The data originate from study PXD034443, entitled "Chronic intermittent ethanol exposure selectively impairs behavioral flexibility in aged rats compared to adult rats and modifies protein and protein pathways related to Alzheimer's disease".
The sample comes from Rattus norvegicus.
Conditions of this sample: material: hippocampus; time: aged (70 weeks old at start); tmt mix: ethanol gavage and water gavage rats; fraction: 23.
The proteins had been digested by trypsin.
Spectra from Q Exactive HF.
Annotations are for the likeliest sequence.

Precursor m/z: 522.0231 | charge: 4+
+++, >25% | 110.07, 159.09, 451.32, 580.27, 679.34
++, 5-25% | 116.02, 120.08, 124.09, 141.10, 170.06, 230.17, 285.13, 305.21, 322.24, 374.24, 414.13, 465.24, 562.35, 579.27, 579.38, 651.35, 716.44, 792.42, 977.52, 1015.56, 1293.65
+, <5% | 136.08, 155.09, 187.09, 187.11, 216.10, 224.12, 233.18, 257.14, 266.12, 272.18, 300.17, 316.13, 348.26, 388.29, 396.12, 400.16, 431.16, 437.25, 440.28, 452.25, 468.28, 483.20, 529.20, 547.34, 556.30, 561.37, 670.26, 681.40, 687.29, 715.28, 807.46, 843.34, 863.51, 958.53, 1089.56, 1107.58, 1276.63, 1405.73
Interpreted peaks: {"110.07": "Imm-H", "120.08": "Imm-F", "159.09": "Imm-W", "257.14": "int. FH-CO", "266.12": "int. HQ", "272.18": "int. LW-CO", "285.13": "int. FH", "300.17": "int. LW", "305.21": "cleaved tag", "316.13": "int. WE", "400.16": "int. DFH", "431.16": "int. WED", "437.25": "a1+", "451.32": "y1+", "465.24": "b1+", "529.20": "int. EDFH", "561.37": "y2-H2O+", "562.35": "y2-NH3+", "579.38": "y2+", "580.27": "b2+", "651.35": "a3+", "679.34": "b3+", "716.44": "y3+", "792.42": "b4+", "863.51": "y4+", "1089.56": "y6-H2O+", "1107.58": "y6+", "1276.63": "y7-NH3+", "1293.65": "y7+"}
Assignment: [+304.2071]-C[+57.0215]DVLWEDFHQK[+304.2071] - almost certain
Mods: a TMTpro tag on the N-terminus, carbamidomethylation on C1 and a TMTpro tag on K11
Elemental formula: C82[13C]14H143N19[15N]4O26S
Calculated mass: 2084.0646 Da
Share of listed intensity explained: 72%
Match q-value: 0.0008
From protein: Amphiphysin (Amph, O08838)
Species: Rattus norvegicus
Measured neutral mass: 2084.063 Da
Residues the ladder does not order: E6-D7